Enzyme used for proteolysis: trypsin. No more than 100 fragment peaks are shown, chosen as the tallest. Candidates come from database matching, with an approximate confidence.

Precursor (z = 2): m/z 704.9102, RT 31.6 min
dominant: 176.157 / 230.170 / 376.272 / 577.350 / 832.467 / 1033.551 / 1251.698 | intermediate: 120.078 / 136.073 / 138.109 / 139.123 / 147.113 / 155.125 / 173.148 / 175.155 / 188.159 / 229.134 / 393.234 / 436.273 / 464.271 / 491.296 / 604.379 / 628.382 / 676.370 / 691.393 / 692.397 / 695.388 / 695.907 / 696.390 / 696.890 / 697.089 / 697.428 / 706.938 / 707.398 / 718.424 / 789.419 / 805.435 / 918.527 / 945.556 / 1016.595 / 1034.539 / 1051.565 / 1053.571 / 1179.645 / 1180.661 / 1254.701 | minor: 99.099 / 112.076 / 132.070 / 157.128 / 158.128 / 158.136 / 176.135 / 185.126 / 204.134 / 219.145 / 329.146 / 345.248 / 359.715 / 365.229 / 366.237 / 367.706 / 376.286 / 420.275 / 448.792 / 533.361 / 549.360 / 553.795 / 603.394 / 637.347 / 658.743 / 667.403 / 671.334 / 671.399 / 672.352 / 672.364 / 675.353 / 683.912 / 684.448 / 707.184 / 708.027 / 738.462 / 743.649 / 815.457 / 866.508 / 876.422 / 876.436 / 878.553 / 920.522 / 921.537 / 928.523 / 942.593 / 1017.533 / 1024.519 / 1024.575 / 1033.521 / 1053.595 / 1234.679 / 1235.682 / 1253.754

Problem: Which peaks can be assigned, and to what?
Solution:
376.272,y1 +K(tmt)
491.296,y2 +D
604.379,y3 +L
718.424,y4 +N
359.715,y4++
832.467,y5 +N
945.556,y6 +L
1016.595,y7 +A
393.234,b1 +(tmt)-Y
464.271,b2 +A
577.350,b3 +L
691.393,b4 +N
805.435,b5 +N
918.527,b6 +L
1033.551,b7 +D
815.457,y5-NH3
928.523,y6-NH3
365.229,a1
436.273,a2
549.360,a3
695.907,p-H2O++
696.390,p-NH3++
136.073,imm(Y)
230.170,tag ion
696.890,p-NH3++ isotope

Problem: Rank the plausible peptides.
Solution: {"(tmt)-YALNNLDK(tmt)": 0.99}

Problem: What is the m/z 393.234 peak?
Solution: m/z 393.234 is assigned as b1, that is, the first residue (Y), charge 1+.